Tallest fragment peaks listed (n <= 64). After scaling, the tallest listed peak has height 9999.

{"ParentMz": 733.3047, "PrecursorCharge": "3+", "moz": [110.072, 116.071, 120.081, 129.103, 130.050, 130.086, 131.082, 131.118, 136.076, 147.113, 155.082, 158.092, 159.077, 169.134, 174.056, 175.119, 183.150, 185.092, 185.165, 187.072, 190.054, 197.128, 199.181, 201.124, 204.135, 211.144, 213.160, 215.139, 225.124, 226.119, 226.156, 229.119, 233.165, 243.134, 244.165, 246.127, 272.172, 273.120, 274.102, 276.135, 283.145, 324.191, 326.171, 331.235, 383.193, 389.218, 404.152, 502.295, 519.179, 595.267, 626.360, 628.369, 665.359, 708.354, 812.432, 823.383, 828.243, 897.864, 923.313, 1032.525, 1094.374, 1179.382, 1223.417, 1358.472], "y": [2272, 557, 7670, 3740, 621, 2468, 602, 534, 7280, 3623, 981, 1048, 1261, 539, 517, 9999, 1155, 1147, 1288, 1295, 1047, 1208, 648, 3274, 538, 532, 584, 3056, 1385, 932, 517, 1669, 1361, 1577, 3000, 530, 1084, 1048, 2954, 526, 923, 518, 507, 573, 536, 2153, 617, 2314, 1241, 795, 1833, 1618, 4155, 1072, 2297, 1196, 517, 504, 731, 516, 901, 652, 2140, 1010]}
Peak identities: y1+ +R (175.12); y3+ +VD (389.22); y4+ +I (502.30); y5+ +Y (665.36); y6+ +F (812.43); y8+ +GY (1032.53); b2+ +TG (159.08); b3+ +D (274.10); b8+ (923.31); b11+ +NEG (1223.42); y1-NH3+ (158.09); y2-NH3+ (273.12); y14-NH3++ (897.86); a2+ (131.08); int IV-CO (185.17); int EG (187.07); int DI-CO (201.12); int IV (213.16); int DI (229.12); F immonium (120.08); Y immonium (136.08)
Best match: TGDIGYYDNEGYFYIVDR plus a calcium ion in place of two protons (+37.947 Da), site not determined
ID confidence: 0.90

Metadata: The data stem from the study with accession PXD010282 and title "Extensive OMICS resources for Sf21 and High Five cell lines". The study covers Spodoptera frugiperda and Trichoplusia ni. Experimental condition: strain: Sf21; material: cells; extract: tryptic peptides, high pH reversed-phase prefractionated; method: MaxQuant Andromeda peak list, HCD FTMS. For digestion, trypsin was used. Fragment m/z values are singly charged equivalents where a charge could be assigned, and as recorded otherwise.